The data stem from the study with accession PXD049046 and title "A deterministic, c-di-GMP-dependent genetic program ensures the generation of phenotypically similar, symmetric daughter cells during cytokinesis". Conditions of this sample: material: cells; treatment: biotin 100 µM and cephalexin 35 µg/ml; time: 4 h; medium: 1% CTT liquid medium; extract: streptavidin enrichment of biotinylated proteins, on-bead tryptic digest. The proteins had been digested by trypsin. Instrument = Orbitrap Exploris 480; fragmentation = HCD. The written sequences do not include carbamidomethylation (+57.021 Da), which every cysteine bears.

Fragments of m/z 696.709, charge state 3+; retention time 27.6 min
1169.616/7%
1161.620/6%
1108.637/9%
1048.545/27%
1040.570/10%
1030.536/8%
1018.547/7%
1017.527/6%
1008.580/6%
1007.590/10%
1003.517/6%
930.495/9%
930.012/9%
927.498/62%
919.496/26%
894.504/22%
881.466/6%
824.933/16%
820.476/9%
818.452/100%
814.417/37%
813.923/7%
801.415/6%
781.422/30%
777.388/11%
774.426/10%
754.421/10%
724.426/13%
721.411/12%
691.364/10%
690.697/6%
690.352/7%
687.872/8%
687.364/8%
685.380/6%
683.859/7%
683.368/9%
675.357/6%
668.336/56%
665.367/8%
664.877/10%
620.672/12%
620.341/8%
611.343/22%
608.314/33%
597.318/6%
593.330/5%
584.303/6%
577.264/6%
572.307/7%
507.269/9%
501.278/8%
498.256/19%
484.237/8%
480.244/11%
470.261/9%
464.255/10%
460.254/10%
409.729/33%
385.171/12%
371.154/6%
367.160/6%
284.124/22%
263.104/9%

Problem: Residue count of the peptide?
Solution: Peptide length = 19 residues.

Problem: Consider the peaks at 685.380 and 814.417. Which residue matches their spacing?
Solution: The gap comes to 129.037. The residue that fits is glutamate (E), residue mass 129.043.

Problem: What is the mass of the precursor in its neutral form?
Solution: Applying (m/z − 1.00728) × 3 yields 2087.105 Da.

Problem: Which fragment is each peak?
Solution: 507.269: y(4); 608.314: y(5) +T; 721.411: y(6) +I; 818.452: y(7) +P; 409.729: y(7)^2; 919.496: y(8) +T; 460.254: y(8)^2; 1048.545: y(9) +E; 1161.620: y(10) +I; 685.380: b(7); 814.417: b(8) +E; 927.498: b(9) +I; 464.255: b(9)^2; 1040.570: b(10) +I; 1169.616: b(11) +E; 801.415: y(7)-NH3; 1030.536: y(9)-H2O; 572.307: y(10)-H2O^2; 813.923: y(15)-H2O^2; 668.336: b(7)-NH3; 675.357: b(13)-H2O^2; 690.697: prec-H2O^3; 371.154: int PSGE; 484.237: int PSGEI

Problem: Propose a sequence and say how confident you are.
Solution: LMAKPSGEIIETPITANFR
Confidence: 0.99
Next best: nothing close

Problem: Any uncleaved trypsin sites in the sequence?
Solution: None present.

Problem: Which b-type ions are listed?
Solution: b7, b8, b9, b10 and b11.